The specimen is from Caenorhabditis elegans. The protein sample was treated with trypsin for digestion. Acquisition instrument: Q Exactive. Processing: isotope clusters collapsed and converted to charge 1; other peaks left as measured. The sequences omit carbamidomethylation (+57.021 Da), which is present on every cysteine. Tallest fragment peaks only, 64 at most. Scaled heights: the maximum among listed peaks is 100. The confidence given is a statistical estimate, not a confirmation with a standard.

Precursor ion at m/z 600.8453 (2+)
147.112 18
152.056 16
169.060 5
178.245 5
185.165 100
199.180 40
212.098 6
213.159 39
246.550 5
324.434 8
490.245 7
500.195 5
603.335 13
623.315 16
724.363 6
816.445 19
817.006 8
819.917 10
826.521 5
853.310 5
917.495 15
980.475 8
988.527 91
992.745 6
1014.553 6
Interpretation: IVATGGVLDLDK
Certainty: 0.99
Mods: none
Formula: C53H93N13O18
Monoisotopic mass: 1199.6762 Da
Matched intensity: 65%
Bonds covered: 6 of 11
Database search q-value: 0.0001
Protein match: Bms1-type G domain-containing protein (CELE_Y61A9LA.10, Q9N306)
Species: Caenorhabditis elegans
Measured neutral mass: 1199.676 Da
Fragment annotation:
m/z 147.112: y1
m/z 185.165: a2
m/z 213.159: b2
m/z 490.245: y4
m/z 603.335: y5
m/z 816.445: y8
m/z 917.495: y9
m/z 988.527: y10